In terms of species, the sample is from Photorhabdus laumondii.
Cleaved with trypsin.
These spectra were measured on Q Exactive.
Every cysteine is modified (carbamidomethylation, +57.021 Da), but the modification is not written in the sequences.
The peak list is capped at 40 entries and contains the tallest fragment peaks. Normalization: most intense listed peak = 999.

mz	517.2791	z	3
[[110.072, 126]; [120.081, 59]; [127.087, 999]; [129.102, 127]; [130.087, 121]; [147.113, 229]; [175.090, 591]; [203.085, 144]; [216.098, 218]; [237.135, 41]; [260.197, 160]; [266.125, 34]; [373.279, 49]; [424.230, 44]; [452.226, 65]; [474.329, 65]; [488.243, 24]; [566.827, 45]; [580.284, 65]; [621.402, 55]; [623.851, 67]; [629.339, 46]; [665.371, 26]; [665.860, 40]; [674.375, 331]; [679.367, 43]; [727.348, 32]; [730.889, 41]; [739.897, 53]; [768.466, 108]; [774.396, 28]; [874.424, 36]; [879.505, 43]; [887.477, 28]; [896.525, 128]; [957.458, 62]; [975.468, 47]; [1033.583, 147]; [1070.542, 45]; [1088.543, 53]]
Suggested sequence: AMTNVHQFFTLLK
Probability: 99%
PTMs: none; Elemental formula: C72H112N18O18S; Bond coverage: 12 of 12; Protein: Hemin-degrading factor (GPY51_01925, A0A6L9JJ53)
Fragment assignments:
175.090	a2
674.375	y11++
147.113	y1
216.098	int TN
260.197	y2
1033.583	y8
203.085	b2
896.525	y7
129.102	y1-H2O
110.072	Imm-H
130.087	y1-NH3
768.466	y6
623.851	y10++
474.329	y4
452.226	int TNVH
120.081	Imm-F
621.402	y5
739.897	y12++
373.279	y3
566.827	y9++
879.505	y7-NH3
730.889	y12-H2O++
237.135	int VH
665.860	y11-NH3++
266.125	int HQ
665.371	y11-H2O++